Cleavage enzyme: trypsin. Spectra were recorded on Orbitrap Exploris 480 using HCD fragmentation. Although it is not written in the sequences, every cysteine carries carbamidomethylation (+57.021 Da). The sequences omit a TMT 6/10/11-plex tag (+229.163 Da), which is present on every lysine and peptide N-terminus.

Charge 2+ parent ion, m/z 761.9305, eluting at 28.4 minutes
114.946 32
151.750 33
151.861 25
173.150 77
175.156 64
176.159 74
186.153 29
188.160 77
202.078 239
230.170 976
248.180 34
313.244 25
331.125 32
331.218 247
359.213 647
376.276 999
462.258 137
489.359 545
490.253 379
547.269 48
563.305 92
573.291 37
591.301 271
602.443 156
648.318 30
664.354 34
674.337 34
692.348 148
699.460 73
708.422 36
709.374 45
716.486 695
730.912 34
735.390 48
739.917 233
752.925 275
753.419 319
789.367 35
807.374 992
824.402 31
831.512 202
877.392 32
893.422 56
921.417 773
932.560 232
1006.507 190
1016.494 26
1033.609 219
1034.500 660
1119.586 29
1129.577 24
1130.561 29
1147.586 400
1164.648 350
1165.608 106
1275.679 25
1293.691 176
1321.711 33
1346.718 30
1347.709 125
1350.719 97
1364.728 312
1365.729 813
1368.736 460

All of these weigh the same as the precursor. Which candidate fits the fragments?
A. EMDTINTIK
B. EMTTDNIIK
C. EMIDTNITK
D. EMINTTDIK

Option B. Matched b and y fragment ions: 8 for A, 16 for B, 6 for C and 8 for D.

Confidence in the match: near certain, 99%
Annotation: 376.276 y1; 489.359 y2; 602.443 y3; 716.486 y4; 831.512 y5; 932.560 y6; 1033.609 y7; 1164.648 y8; 359.213 b1; 490.253 b2; 591.301 b3; 692.348 b4; 807.374 b5; 921.417 b6; 1034.500 b7; 1147.586 b8; 699.460 y4-NH3; 573.291 b3-H2O; 674.337 b4-H2O; 789.367 b5-H2O; 1016.494 b7-H2O; 1129.577 b8-H2O; 1130.561 b8-NH3; 331.218 a1; 462.258 a2; 563.305 a3; 664.354 a4; 893.422 a6; 1006.507 a7; 1119.586 a8; 752.925 p-H2O^2+; 753.419 p-NH3^2+; 331.125 int TDN; 230.170 cleaved tag